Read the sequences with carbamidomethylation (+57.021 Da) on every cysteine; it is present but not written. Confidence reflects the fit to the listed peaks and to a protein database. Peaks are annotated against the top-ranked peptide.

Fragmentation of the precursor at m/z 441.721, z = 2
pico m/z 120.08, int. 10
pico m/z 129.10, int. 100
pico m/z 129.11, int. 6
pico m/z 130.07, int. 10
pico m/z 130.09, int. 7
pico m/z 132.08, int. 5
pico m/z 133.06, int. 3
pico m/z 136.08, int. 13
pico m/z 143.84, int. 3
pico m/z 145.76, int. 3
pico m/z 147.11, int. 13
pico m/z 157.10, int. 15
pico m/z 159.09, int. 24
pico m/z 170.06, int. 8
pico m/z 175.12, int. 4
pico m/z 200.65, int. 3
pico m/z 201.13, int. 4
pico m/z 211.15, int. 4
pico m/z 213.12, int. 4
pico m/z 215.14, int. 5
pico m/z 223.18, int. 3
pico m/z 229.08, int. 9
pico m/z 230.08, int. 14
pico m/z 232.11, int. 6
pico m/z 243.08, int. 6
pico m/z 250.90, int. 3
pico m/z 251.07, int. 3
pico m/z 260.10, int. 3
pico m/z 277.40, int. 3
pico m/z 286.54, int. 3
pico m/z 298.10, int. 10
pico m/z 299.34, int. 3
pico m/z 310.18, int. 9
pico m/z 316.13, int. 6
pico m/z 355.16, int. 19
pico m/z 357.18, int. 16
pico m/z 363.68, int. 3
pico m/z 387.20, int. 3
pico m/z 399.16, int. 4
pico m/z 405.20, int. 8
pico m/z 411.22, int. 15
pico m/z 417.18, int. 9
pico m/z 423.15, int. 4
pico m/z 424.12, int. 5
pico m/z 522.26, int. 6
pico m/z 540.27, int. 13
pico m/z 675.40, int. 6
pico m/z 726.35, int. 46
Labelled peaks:
a2 129.10
y1-NH3 130.09
Imm-Y 136.08
y1 147.11
b2 157.10
Imm-W 159.09
y2 310.18
internal WE 316.13
y5-NH3 2+ 355.16
y5 2+ 363.68
y3 411.22
internal WET 417.18
y4-H2O 522.26
y4 540.27
y5 726.35
Match: GVWETYK (99%)
PTMs: none
Elemental formula: C42H59N9O12
Monoisotopic mass: 881.4283 Da
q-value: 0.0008
Observed mass: 881.427 Da
Order not fixed by the main ion series: G1-V2

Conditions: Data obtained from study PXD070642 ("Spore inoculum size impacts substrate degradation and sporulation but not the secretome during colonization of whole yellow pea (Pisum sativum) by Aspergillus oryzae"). Species in the dataset: Lathyrus oleraceus and Aspergillus oryzae RIB40. Aqueous extracts of colonized peas; SDC lysis, TCEP/CAA reduction-alkylation, Lys-C/trypsin digestion, C18 cleanup; nanoLC C18 85 min gradient, Orbitrap Exploris 480 DDA HCD, technical triplicates. Sample details: material: aqueous extract of colonized pea; time: 7 days; medium: whole yellow pea (solid-state fermentation). enzyme=trypsin. MS used: Orbitrap Exploris 480.